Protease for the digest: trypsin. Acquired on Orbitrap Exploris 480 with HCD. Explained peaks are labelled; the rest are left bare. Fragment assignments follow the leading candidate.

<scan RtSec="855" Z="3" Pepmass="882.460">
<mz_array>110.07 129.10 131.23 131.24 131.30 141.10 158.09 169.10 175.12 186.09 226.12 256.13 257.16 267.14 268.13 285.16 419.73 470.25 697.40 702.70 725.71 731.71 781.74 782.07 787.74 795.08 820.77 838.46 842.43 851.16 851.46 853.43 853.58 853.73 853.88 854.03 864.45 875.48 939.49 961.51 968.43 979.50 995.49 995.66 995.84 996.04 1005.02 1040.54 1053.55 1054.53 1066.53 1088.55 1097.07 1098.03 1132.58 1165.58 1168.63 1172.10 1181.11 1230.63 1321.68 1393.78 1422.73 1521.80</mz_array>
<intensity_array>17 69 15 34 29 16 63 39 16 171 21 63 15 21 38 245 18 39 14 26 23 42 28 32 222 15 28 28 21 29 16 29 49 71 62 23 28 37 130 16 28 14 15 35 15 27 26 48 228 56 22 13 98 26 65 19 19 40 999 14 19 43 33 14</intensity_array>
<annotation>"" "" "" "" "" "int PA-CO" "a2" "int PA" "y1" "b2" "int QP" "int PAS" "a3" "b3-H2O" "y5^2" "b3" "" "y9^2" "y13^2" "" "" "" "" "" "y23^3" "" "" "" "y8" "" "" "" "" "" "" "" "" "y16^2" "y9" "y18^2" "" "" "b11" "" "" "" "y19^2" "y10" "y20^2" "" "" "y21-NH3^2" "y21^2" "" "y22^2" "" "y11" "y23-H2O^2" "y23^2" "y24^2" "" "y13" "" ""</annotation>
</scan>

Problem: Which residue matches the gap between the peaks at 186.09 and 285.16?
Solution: The separation is 99.07, consistent with valine (V) at residue mass 99.07.

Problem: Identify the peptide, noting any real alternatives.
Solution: NAVPASPSGDVEQPKKTPPPISSGER
Probability: 99%